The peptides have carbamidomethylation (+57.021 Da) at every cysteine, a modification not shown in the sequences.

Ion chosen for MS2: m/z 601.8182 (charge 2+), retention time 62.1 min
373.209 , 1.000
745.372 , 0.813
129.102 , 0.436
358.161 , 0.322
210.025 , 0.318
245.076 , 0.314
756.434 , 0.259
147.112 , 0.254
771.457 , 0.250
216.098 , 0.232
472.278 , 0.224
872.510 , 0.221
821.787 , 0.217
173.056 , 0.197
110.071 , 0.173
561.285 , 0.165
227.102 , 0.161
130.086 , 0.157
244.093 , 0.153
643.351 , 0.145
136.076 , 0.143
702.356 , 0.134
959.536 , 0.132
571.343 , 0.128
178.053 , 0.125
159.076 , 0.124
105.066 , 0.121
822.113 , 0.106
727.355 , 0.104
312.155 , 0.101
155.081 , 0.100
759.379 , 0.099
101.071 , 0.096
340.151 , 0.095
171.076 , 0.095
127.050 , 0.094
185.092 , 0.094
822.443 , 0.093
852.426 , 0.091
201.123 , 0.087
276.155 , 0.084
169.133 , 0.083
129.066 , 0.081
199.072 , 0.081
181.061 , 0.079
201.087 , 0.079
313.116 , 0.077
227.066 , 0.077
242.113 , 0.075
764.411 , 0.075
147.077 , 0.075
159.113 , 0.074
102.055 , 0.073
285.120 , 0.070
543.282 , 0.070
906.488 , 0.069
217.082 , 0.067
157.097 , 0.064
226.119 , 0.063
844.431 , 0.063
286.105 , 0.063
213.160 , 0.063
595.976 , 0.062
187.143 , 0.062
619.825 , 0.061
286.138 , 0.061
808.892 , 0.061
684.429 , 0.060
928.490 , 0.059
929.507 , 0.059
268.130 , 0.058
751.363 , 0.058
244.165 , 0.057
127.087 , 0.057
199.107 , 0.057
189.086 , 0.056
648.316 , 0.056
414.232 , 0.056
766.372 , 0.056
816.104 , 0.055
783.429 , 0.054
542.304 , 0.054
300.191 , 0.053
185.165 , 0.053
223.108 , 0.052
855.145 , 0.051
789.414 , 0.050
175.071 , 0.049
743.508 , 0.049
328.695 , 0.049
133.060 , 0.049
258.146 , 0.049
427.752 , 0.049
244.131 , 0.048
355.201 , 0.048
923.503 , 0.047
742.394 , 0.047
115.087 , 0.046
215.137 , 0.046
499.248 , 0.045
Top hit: GDASTSLVVPEK
Est. probability: 99%
PTMs: none
Elemental formula: C51H87N13O20
Bonds covered: 10 of 11
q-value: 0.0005
Source protein: Phosphofurin acidic cluster sorting protein 1 (PACS1, Q6VY07)
Protein positions: 467-478
Species: Homo sapiens
Precursor neutral mass: 1201.622 Da
Termini: one end was not made by the enzyme
Peak identities:
- y1+, 147.112
- y2+, 276.155
- y3+, 373.209
- y4+, 472.278
- y5+, 571.343
- y6+, 684.429
- y7+, 771.457
- y8+, 872.510
- y9+, 959.536
- b2+, 173.056
- b3+, 244.093
- y1-H2O+, 129.102
- y1-NH3+, 130.086
- y2-H2O+, 258.146
- y3-H2O+, 355.201
- y8-H2O++, 427.752
- b4-H2O+, 313.116
- a3+, 216.098
- int SLV, 300.191
- immonium E, 102.055

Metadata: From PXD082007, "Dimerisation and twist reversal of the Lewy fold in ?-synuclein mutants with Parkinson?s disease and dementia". Source species: Homo sapiens. Recorded for this sample: material: brain; extract: sarkosyl-insoluble fraction; method: label-free LC-MS/MS, Q Exactive Plus. Digestion of the proteins employed trypsin. Method used for fragmentation: HCD.